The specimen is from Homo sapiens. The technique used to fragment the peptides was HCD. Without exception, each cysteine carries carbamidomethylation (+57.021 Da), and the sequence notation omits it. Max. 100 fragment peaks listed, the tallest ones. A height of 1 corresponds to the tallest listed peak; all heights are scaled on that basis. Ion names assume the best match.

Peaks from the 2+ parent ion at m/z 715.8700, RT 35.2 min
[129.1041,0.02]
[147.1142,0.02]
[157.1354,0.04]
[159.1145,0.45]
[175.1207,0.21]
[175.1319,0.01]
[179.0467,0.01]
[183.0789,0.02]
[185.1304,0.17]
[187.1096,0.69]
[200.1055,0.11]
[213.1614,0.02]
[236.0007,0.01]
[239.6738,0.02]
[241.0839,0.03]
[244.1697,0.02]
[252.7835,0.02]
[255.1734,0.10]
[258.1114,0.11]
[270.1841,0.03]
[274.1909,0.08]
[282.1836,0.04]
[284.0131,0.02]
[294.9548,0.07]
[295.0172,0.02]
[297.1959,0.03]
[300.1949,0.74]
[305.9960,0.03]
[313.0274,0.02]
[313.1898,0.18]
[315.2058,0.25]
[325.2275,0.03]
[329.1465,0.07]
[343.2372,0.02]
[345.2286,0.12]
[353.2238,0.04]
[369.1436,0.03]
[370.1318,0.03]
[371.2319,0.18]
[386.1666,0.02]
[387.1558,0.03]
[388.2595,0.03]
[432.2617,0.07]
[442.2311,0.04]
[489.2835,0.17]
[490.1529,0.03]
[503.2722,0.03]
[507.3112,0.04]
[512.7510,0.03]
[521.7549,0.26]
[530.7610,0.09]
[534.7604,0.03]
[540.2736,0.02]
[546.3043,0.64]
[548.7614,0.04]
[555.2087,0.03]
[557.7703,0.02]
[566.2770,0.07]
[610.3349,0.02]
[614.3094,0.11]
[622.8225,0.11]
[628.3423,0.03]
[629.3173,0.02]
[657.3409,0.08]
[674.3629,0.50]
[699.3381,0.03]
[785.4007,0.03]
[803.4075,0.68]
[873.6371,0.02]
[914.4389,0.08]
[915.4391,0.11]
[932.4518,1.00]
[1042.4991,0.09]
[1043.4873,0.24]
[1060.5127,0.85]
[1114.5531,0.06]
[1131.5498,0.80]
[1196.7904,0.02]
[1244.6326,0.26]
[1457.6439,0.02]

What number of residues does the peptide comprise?
Length: 14 residues.

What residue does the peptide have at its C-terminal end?
Arginine [R].

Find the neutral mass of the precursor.
Taking the proton mass 1.00728 off the m/z and then multiplying by 2 gives 1429.725 Da.

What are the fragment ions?
y1+: 175.1207
y2+: 274.1909
y3+: 345.2286
y4+: 432.2617
y5+: 489.2835
y6+: 546.3043
y7+: 674.3629
y8+: 803.4075
y9+: 932.4518
y10+: 1060.5127
y10++: 530.7610
y11+: 1131.5498
y11++: 566.2770
y12+: 1244.6326
y12++: 622.8225
b2+: 187.1096
b3+: 300.1949
b4+: 371.2319
b6+: 628.3423
y7-NH3+: 657.3409
y8-H2O+: 785.4007
y9-H2O+: 914.4389
y10-H2O+: 1042.4991
y10-NH3+: 1043.4873
y10-H2O++: 521.7549
y11-NH3++: 557.7703
y12-NH3++: 614.3094
b3-H2O+: 282.1836
b4-H2O+: 353.2238
a2+: 159.1145
a4+: 343.2372
int(LA-CO): 157.1354
int(LA): 185.1304
int(AQ): 200.1055
int(VL): 213.1614
int(QE): 258.1114
int(LAQ): 313.1898
int(AQE): 329.1465
int(QEE-H2O): 369.1436
int(QEE): 387.1558
int(LAQE): 442.2311

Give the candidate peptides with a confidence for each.
SVLAQEEQGGSAVR
Estimated probability: 99%

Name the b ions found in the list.
b2, b3, b4 and b6.

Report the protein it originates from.
Negative elongation factor C/D (NELFCD, Q8IXH7), residues 246 to 259.

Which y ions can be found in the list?
y1, y2, y3, y4, y5, y6, y7, y8, y9, y10, y11 and y12.

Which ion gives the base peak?
m/z 932.4518 is assigned as y9+, that is, the last 9 residues (EEQGGSAVR), charge 1+.